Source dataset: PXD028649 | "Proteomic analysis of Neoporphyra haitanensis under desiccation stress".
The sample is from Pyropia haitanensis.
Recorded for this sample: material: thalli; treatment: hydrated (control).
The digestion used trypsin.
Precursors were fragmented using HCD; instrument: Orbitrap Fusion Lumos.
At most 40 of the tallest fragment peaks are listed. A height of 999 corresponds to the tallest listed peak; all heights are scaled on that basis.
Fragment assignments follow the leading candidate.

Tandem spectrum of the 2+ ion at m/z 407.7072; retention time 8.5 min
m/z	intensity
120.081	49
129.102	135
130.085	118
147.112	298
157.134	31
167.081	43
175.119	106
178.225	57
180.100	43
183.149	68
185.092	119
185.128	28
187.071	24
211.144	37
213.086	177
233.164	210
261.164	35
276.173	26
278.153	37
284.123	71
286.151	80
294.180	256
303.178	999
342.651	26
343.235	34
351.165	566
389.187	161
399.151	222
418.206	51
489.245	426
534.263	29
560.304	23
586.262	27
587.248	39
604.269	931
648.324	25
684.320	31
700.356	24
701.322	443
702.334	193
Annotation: 175.119 [y1 +R], 303.178 [y2 +Q], 418.206 [y3 +D], 489.245 [y4 +A], 604.269 [y5 +D], 701.322 [y6 +P], 351.165 [y6(2+)], 211.144 [b2 +LP], 286.151 [y2-NH3], 586.262 [y5-H2O], 587.248 [y5-NH3], 342.651 [y6-NH3(2+)], 183.149 [a2], 185.092 [PD-CO internal], 187.071 [DA internal], 213.086 [PD internal], 284.123 [PDA internal], 399.151 [PDAD internal]
Hits:
#1 LPDADQR (confidence 0.99)
PTMs: none
Elemental formula: C33H55N11O13
Calculated mass: 813.3981 Da
Matched intensity: 70%
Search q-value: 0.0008
From protein: Uncharacterized protein (I4F81_000844, A0ACC3BJY2)
Protein positions: 177-183
Measured neutral mass: 813.400 Da